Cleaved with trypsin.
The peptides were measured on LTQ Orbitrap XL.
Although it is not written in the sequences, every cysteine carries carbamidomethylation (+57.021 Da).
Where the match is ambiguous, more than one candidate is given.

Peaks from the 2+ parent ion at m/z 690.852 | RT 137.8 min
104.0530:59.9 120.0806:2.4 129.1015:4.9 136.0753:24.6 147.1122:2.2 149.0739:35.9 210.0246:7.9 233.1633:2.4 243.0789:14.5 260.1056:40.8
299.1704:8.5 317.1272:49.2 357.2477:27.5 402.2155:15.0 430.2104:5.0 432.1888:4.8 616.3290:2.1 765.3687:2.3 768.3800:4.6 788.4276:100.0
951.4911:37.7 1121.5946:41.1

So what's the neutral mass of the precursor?
Take the m/z, subtract 1.00728, multiply what remains by 2, and you get 1379.689 Da.

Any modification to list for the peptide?
No, none.

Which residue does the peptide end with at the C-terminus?
Lysine, i.e. K.

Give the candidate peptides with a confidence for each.
MQGLYPGNYPLK
Posterior probability: 99%
Not ruled out: none in contention

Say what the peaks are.
| m/z | ion |
|---|---|
| 104.0530 | M immonium |
| 129.1015 | y1-H2O |
| 136.0753 | Y immonium |
| 147.1122 | y1 |
| 243.0789 | b2-NH3 |
| 260.1056 | b2 |
| 299.1704 | int(QGL) |
| 317.1272 | b3 |
| 357.2477 | y3 |
| 402.2155 | a4 |
| 430.2104 | b4 |
| 432.1888 | int(YPGN) |
| 788.4276 | y7 |
| 951.4911 | y8 |
| 1121.5946 | y10 |

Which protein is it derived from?
Putative beta-barrel assembly-enhancing protease (PP_1232, Q88NH7), residues 359 to 370.